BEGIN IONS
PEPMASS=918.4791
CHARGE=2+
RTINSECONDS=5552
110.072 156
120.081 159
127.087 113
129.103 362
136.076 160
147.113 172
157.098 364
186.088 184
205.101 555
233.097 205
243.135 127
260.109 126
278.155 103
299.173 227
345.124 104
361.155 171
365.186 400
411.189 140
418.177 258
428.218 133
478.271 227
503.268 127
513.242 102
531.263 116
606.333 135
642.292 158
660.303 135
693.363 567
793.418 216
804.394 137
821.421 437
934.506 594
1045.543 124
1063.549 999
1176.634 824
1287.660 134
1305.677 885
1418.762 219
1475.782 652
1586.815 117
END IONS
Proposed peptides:
* TMQGLEIELQSQLSMK: very likely, 90%
Elemental formula: C77H134N20O27S2
Calculated mass: 1834.9169 Da
Explained intensity: 88%
Backbone bonds with an ion: 14 of 15
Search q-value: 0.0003
Source protein: Keratin, type I cytoskeletal 19-like (LOC110074850, A0ABM5GRU0)
Species: Pogona vitticeps
Measured neutral mass: 1834.944 Da
Fragment assignments: 129.10 y1-H2O+, 147.11 y1+, 186.09 internal QG, 205.10 a2+, 233.10 b2+, 243.14 internal LE, 260.11 internal MQ, 278.16 y2+, 299.17 internal QGL, 361.16 b3+, 365.19 y3+, 418.18 b4+, 428.22 internal QGLE, 478.27 y4+, 503.27 a5+, 531.26 b5+, 606.33 y5+, 642.29 b6-H2O+, 660.30 b6+, 693.36 y6+, 793.42 y14-H2O++, 804.39 y7-NH3+, 821.42 y7+, 934.51 y8+, 1045.54 y9-H2O+, 1063.55 y9+, 1176.63 y10+, 1287.66 y11-H2O+, 1305.68 y11+, 1418.76 y12+, 1475.78 y13+, 1586.82 y14-NH3+

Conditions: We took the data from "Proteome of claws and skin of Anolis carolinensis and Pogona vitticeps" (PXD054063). Organisms in this study: Anolis carolinensis and Pogona vitticeps. Recorded for this sample: material: back skin. The sample was digested using trypsin. Fragmentation by HCD; spectra measured on Orbitrap Exploris 480.